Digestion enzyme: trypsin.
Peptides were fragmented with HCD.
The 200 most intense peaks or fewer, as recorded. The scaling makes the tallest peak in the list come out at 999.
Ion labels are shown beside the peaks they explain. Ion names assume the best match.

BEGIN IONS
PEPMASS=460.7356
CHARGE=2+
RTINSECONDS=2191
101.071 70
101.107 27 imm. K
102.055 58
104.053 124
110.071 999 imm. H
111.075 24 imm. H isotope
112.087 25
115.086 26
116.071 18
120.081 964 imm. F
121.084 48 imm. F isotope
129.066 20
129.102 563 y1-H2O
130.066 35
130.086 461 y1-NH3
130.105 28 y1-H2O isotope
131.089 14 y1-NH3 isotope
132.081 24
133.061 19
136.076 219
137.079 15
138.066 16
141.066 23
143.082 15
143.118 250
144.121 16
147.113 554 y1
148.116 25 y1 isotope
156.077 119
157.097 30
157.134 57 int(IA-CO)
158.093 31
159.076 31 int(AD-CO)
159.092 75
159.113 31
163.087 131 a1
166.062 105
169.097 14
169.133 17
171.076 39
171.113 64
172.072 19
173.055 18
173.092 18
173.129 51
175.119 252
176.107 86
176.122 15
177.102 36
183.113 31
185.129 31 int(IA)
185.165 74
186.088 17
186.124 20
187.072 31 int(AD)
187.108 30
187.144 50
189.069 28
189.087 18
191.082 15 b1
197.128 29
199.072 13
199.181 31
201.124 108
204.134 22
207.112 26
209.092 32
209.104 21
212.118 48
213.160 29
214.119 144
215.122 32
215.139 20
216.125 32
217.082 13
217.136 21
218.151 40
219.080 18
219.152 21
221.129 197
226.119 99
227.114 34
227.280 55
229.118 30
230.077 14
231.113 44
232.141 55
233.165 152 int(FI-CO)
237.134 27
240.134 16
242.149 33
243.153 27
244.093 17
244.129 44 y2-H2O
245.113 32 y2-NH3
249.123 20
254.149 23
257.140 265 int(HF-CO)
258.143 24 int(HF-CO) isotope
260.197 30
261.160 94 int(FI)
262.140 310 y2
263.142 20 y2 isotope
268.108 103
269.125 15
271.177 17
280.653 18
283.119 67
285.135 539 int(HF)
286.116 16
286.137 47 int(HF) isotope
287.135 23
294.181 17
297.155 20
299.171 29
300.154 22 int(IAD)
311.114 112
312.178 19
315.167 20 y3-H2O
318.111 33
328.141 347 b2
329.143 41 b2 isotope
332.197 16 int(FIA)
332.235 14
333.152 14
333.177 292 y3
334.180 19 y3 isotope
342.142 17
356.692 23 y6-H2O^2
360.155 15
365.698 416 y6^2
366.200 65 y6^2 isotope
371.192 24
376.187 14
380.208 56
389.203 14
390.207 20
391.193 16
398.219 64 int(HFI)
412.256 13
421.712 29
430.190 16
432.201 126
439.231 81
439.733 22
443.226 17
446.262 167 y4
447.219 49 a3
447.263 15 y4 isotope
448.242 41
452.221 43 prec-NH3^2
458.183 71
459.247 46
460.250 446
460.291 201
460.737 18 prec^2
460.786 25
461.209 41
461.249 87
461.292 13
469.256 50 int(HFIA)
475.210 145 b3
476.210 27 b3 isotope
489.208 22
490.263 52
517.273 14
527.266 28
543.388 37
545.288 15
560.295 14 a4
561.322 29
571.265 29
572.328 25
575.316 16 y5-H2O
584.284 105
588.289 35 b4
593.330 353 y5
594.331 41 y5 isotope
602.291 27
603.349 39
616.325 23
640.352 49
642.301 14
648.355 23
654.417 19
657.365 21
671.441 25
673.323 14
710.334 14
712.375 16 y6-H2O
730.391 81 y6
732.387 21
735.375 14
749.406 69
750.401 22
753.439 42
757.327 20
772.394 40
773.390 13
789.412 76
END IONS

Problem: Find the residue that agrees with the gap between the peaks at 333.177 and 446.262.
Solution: The residue mass of leucine or isoleucine (L/I) is 113.084, which matches the gap of 113.085.

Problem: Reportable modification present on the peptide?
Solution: Yes, it carries carbamylation on the N-terminus.

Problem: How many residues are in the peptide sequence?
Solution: Peptide length = 7 residues.

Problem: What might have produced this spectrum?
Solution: [+43.0058]-FHFIADK
Est. probability: 85%

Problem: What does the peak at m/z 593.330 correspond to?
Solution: It is y5 at m/z 593.330: the last 5 residues (FIADK), charge 1+.

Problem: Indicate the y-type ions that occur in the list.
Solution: y1, y2, y3, y4, y5 and y6.

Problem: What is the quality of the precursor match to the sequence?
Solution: +1.6 ppm, based on a calculated m/z of 460.7349.

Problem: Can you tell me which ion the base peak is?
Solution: At m/z 110.071: imm. H, corresponding to the immonium ion of histidine.